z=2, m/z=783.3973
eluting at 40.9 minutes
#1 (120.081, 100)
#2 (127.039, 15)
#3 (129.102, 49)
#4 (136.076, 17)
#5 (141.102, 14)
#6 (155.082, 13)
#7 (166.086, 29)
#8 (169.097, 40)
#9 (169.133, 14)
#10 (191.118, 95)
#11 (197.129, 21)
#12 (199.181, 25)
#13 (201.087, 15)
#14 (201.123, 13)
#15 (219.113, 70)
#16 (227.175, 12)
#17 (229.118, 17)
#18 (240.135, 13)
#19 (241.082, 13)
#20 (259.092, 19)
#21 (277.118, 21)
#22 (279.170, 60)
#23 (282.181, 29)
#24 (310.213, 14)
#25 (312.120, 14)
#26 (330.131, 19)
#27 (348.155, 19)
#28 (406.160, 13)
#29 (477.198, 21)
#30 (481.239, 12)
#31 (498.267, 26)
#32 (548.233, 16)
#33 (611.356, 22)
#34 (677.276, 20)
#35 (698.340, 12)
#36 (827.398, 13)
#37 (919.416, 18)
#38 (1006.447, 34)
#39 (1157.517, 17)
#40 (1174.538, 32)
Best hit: AFEEAEKNSPAIIF, probability 0.99
Calculated monoisotopic mass: 1564.7773 Da | Mass error: +1.7 ppm | Share of listed intensity explained: 74% | Bond coverage: 10 of 13 | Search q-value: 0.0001 | Measured neutral mass: 1564.780 Da | Peptide ends: one end was not made by the enzyme | Residues whose order the peaks leave open: A1-F2, K7-N8, P10-A11
Labelled peaks: F immonium 120.08, internal PA-28 141.10, y1 166.09, internal PA 169.10, a2 191.12, internal II-28 199.18, internal EA 201.09, b2 219.11, internal II 227.18, internal EE-18 241.08, internal EE 259.09, internal FE 277.12, y2 279.17, internal PAI 282.18, internal EEA-18 312.12, internal EEA 330.13, b3 348.16, internal FEE 406.16, b4 477.20, b5 548.23, b6 677.28, b8 919.42, b9 1006.45, b11-17 1157.52, b11 1174.54

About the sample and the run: Recorded for this sample: organism: Alternaria alternata; material: resting conidia. enzyme=trypsin. The instrument was Q Exactive.